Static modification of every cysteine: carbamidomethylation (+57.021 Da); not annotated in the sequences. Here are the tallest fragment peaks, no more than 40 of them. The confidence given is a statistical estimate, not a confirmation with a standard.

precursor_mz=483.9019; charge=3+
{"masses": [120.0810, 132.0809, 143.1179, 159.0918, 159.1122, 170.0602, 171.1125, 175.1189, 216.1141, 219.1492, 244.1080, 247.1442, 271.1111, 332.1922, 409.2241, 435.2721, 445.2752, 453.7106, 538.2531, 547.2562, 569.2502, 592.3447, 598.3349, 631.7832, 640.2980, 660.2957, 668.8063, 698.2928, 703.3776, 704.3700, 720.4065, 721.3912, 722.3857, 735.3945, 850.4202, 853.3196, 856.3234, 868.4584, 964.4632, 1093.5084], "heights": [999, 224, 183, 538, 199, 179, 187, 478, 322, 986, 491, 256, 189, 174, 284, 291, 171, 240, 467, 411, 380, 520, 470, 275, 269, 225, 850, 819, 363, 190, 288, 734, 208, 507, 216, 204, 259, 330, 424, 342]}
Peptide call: LGWENDHYFLR
Confidence: confident
Elemental formula: C68H92N18O18; Precursor mass error: +0.1 ppm; Intensity explained: 52%; Bonds covered: 9 of 10; Residues whose order the peaks leave open: F9-L10
Interpreted peaks: y_1 at 175.1189, y_3 at 435.2721, y_4 at 598.3349, y_5 at 735.3945, y_6 at 850.4202, y_7 at 964.4632, y_8 at 1093.5084, y_8++ at 547.2562, y_9++ at 640.2980, y_10++ at 668.8063, b_2 at 171.1125, y_8-H2O++ at 538.2531, y_9-NH3++ at 631.7832, y_10-NH3++ at 660.2957, a_2 at 143.1179, internal GW-CO at 216.1141, internal GW at 244.1080, imm(F) at 120.0810, imm(W) at 159.0918

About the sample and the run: Taxon: Homo sapiens. The experiment used HCD for fragmentation.